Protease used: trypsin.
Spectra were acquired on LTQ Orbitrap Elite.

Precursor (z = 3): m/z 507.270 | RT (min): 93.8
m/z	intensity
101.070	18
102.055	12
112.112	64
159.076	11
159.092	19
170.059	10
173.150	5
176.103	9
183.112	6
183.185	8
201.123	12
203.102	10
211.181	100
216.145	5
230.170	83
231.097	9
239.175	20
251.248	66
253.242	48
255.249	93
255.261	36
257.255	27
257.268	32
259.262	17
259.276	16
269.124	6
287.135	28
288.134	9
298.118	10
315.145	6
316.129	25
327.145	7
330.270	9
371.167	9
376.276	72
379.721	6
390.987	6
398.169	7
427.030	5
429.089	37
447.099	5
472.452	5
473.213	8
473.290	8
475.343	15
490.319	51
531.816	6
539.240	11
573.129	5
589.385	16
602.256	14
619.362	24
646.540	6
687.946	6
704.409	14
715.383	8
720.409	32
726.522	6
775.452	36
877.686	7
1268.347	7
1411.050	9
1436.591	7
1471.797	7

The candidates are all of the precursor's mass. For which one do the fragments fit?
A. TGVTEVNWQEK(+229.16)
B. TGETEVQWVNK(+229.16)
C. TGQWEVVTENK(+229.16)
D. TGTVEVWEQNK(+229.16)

C fits best. Count the b and y ions that match: 2 for A, 5 for B, 8 for C and 3 for D.

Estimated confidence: 99%
What each peak is: 376.276 is y1, 490.319 is y2, 619.362 is y3, 720.409 is y4, 159.076 is b2, 287.135 is b3, 473.213 is b4, 602.256 is b5, 473.290 is y2-NH3, 269.124 is b3-H2O, 101.070 is immonium Q, 102.055 is immonium E, 159.092 is immonium W, 230.170 is tag ion